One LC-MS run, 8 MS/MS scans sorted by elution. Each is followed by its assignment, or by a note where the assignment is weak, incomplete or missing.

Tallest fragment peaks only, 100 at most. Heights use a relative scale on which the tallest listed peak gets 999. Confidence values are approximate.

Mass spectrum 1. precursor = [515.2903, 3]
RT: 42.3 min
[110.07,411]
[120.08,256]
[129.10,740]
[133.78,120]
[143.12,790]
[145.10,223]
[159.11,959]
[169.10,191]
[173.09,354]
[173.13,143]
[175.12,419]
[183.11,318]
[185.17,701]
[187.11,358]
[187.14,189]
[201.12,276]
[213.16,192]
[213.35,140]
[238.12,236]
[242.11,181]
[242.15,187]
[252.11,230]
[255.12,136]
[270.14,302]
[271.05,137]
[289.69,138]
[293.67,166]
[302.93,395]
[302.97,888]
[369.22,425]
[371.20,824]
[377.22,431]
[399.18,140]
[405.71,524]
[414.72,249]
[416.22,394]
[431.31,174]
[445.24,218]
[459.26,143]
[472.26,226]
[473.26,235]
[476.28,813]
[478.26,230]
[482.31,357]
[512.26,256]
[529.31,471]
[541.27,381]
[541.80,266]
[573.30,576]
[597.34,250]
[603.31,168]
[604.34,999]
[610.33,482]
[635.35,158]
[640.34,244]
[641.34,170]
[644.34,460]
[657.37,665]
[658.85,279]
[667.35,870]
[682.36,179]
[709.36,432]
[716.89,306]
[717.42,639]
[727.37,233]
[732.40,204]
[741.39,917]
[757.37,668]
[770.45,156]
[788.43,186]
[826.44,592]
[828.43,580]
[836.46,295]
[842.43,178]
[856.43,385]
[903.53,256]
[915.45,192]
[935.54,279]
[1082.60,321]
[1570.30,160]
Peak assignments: 175.12 [y1] | 377.22 [y3] | 476.28 [y4] | 604.34 [y5] | 717.42 [y6] | 903.53 [y8] | 472.26 [y13+++] | 541.27 [b5] | 640.34 [b6] | 727.37 [b7] | 826.44 [b8] | 459.26 [y4-NH3] | 293.67 [y5-H2O++] | 709.36 [b7-H2O]
Assignment: KPSNNVSVIQVTTR with an M+1 precursor
Probability correct: 0.99
Elemental formula: C65H115N21O22
Calculated monoisotopic mass: 1541.8526 Da
Matched intensity: 21%
Bond coverage: 9 of 13
Source protein: RE1-silencing transcription factor (REST, Q13127)
Taxon: Homo sapiens

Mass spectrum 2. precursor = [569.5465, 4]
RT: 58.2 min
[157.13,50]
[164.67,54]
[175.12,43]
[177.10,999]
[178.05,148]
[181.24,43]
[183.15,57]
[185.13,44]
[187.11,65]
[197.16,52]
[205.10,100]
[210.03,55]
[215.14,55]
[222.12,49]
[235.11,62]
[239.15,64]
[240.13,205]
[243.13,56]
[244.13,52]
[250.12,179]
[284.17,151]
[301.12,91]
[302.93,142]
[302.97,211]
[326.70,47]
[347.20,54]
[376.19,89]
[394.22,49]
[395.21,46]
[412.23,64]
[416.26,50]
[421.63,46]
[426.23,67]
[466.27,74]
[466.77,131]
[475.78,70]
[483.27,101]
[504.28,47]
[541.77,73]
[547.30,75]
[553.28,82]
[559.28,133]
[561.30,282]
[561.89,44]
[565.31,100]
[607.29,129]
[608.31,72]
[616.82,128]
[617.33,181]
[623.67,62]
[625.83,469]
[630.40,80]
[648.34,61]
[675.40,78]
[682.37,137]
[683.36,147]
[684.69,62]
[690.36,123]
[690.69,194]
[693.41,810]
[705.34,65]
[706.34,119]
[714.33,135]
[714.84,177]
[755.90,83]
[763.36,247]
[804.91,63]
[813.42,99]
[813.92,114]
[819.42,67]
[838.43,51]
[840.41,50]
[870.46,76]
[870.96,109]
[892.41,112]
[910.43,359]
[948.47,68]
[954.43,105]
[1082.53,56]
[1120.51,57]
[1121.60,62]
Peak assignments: 175.12 [y1] | 504.28 [y4] | 1121.60 [y9] | 561.30 [y9++] | 625.83 [y10++] | 682.37 [y11++] | 235.11 [b2] | 910.43 [b8] | 244.13 [y4-NH3++] | 616.82 [y10-H2O++]
Assignment: AYM[+15.9949]TVLQSIENYVQIDITR with an M+2 precursor
Probability correct: 0.25

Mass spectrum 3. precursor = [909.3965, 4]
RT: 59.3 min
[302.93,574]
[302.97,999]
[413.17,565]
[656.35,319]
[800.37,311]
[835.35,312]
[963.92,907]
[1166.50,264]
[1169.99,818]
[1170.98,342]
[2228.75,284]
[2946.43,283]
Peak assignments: 656.35 [y6] | 800.37 [y14++] | 963.92 [y17++] | 1169.99 [y21++] | 835.35 [b7] | 1166.50 [b10] | 413.17 [int. PAED]
Assignment: MEKGEPYMSIQPAEDPDDYDDGFSMKHTATAR with an M+2 precursor
Probability correct: 0.60

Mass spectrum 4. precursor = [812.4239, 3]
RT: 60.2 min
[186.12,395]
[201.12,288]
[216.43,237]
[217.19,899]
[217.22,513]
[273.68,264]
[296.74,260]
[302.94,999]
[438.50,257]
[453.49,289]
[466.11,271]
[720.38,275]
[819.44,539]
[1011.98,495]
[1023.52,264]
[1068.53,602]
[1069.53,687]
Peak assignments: 720.38 [y6] | 819.44 [y7] | 1023.52 [y9] | 1011.98 [y18++] | 1068.53 [y19++]
Assignment: LGKIVDRIDNDGDGFVTTEELK with an M+1 precursor
Probability correct: 0.60

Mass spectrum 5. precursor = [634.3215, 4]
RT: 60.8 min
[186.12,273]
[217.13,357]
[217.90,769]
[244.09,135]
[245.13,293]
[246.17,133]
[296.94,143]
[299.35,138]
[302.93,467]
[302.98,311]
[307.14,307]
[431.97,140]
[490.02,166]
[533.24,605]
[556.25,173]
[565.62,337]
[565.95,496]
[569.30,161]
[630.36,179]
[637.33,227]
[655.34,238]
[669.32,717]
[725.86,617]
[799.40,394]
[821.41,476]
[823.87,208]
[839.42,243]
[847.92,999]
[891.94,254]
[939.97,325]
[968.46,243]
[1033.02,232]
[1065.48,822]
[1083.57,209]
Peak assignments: 307.14 [y2] | 533.24 [y4] | 1065.48 [y8] | 669.32 [y11++] | 725.86 [y12++] | 799.40 [y13++] | 847.92 [y14++] | 565.62 [y14+++] | 939.97 [y16++] | 968.46 [y17++] | 655.34 [b8] | 839.42 [b10] | 1083.57 [b12] | 637.33 [b8-H2O] | 821.41 [b10-H2O] | 186.12 [int. GK] | 217.13 [int. PF-CO] | 244.09 [int. GEG] | 245.13 [int. PF] | 630.36 [int. PFLSGK] | 565.95 [y14+++ iso1]
Assignment: IGLGEGAGPSPFLSGKPFKC[+57.0215]PEC[+57.0215]K with an M+1 precursor
Probability correct: 0.90
Elemental formula: C113H177N29O33S2
Calculated monoisotopic mass: 2532.2505 Da
Matched intensity: 72%
Bond coverage: 9 of 23
Source protein: Zinc finger protein 629 (ZNF629, Q9UEG4)
Taxon: Homo sapiens

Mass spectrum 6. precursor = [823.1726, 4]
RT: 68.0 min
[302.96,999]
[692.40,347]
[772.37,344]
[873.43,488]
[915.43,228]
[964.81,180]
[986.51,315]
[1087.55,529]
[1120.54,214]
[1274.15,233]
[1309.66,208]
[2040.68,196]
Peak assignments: 772.37 [y6] | 873.43 [y7] | 986.51 [y8] | 1087.55 [y9]
Assignment: LVNAC[+57.0215]LAEELPHIHAFEQKTLTPDQWAR with an M+2 precursor
Probability correct: 0.55

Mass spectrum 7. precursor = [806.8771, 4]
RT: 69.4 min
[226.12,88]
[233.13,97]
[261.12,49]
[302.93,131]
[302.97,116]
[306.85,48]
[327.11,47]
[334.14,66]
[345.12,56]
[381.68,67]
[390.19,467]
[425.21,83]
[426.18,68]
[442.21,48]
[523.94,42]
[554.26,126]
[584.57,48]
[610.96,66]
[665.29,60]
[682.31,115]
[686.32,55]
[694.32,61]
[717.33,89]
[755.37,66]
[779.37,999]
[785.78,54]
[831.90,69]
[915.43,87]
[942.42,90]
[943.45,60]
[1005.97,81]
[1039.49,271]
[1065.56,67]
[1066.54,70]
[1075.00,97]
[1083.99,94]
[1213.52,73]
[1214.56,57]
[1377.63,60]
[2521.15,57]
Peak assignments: 425.21 [y3] | 554.26 [y4] | 682.31 [y5] | 779.37 [y6] | 390.19 [y6++] | 942.42 [y7] | 1039.49 [y8] | 345.12 [b3] | 686.32 [b6] | 1005.97 [b16++] | 665.29 [y5-NH3] | 381.68 [y6-NH3++] | 2521.15 [y20-NH3] | 327.11 [b3-H2O] | 426.18 [b4-H2O] | 915.43 [b15-H2O++] | 1083.99 [b18-H2O++] | 1214.56 [b20-NH3++] | 226.12 [int. PQ] | 233.13 [int. PY-CO] | 261.12 [int. PY] | 334.14 [int. EFG]
Assignment: C[+57.0215]PSVIEFGKYEIHTWYSSPYPQEYSR with an M+1 precursor
Probability correct: 0.90
Elemental formula: C149H207N35O44S
Calculated monoisotopic mass: 3222.4757 Da
Matched intensity: 72%
Bond coverage: 9 of 25
Source protein: Histone acetyltransferase KAT6A (KAT6A, Q92794)
Taxon: Homo sapiens

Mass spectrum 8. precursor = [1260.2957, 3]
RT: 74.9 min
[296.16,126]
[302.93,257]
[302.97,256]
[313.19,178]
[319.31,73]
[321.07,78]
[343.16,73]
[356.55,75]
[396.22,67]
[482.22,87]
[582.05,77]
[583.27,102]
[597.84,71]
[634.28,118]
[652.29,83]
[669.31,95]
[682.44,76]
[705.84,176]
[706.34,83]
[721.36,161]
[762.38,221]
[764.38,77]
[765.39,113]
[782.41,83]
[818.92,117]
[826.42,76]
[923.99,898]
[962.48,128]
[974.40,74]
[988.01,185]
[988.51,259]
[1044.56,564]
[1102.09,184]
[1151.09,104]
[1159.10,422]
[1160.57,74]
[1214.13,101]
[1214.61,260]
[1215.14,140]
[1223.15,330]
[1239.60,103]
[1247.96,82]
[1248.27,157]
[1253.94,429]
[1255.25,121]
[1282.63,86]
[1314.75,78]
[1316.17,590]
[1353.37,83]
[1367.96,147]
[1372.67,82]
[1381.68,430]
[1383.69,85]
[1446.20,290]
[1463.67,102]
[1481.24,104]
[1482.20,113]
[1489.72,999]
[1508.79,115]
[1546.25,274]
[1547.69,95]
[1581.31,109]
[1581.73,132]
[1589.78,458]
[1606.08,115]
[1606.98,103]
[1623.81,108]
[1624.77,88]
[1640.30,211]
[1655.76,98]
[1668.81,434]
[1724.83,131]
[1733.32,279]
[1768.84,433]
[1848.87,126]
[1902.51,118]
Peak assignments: 721.36 [y7] | 962.48 [y10] | 705.84 [y13++] | 762.38 [y14++] | 818.92 [y15++] | 923.99 [y17++] | 988.01 [y18++] | 1044.56 [y19++] | 1102.09 [y20++] | 1159.10 [y21++] | 1223.15 [y22++] | 1316.17 [y23++] | 1381.68 [y24++] | 1446.20 [y25++] | 1489.72 [y26++] | 1546.25 [y27++] | 1589.78 [y28++] | 1640.30 [y29++] | 1668.81 [y30++] | 1733.32 [y31++] | 1768.84 [y32++] | 313.19 [b3] | 1214.13 [y22-H2O++] | 1214.61 [y22-NH3++] | 1372.67 [y24-H2O++] | 1481.24 [y26-NH3++] | 1724.83 [y31-NH3++] | 296.16 [b3-NH3] | 482.22 [b5-NH3] | 583.27 [b6-NH3] | 669.31 [b7-H2O] | 782.41 [b8-H2O] | 1253.94 [precursor-H2O+++] | 988.51 [y18++ iso1]
Assignment: QIAEGTSISEMWQNDLQPLLIERYPGSPGSYAAR with an M+1 precursor
Probability correct: 0.98
Elemental formula: C166H257N45O54S
Calculated monoisotopic mass: 3776.8468 Da
Matched intensity: 69%
Bond coverage: 21 of 33
Source protein: Glutaminyl-peptide cyclotransferase (QPCT, Q16769)
Taxon: Homo sapiens

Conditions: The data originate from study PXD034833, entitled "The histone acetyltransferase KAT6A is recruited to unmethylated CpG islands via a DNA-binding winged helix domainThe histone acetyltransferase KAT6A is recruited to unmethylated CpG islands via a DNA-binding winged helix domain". The sample was sourced from Homo sapiens. Experimental condition: strain: HEK293; material: cells; extract: FLAG immunoprecipitation. Protease for the digest: trypsin. Instrument: Q Exactive HF; fragmentation: HCD.